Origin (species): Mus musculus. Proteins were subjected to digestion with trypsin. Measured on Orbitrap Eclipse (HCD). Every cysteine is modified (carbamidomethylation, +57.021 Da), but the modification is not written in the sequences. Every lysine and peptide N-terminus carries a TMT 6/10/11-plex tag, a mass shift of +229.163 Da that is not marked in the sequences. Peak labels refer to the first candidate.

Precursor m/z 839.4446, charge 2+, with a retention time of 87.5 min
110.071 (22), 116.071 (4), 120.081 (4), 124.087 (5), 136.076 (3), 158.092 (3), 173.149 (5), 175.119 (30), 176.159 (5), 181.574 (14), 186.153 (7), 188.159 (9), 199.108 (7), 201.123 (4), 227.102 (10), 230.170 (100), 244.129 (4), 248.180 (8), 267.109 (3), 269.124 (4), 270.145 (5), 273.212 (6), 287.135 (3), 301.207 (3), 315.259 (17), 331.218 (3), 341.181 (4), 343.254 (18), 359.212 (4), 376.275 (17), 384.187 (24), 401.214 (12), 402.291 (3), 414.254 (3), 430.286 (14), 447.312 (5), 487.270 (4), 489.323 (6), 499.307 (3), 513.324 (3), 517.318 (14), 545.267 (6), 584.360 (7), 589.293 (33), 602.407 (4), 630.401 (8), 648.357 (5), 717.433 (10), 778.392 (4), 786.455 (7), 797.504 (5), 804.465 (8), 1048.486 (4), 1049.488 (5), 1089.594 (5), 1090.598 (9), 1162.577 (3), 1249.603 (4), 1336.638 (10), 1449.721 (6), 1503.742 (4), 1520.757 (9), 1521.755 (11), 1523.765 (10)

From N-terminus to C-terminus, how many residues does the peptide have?
Peptide length = 14 residues.

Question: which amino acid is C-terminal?
R = arginine.

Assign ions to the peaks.
y(1) +R 175.119 | y(3) +PE 401.214 | y(5) +ST 589.293 | y(10) 1048.486 | b(1) +L 343.254 | b(2) +S 430.286 | b(3) +S 517.318 | b(4) +L 630.401 | b(5) +S 717.433 | b(6) +S 804.465 | b(9) +LGD 1089.594 | y(1)-17 158.092 | y(2)-17 287.135 | y(3)-17 384.187 | b(3)-18 499.307 | b(6)-18 786.455 | a(1) 315.259 | a(2) 402.291 | a(3) 489.323 | a(4) 602.407 | intact tag 230.170

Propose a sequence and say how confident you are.
LSSLSSLGDSTPER [99%]

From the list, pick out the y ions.
y1, y3, y5 and y10.

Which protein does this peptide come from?
Rho guanine nucleotide exchange factor 11 (Arhgef11, Q68FM7), residues 12 to 25.

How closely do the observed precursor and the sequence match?
With a calculated m/z of 839.4465, the error comes to -2.2 ppm.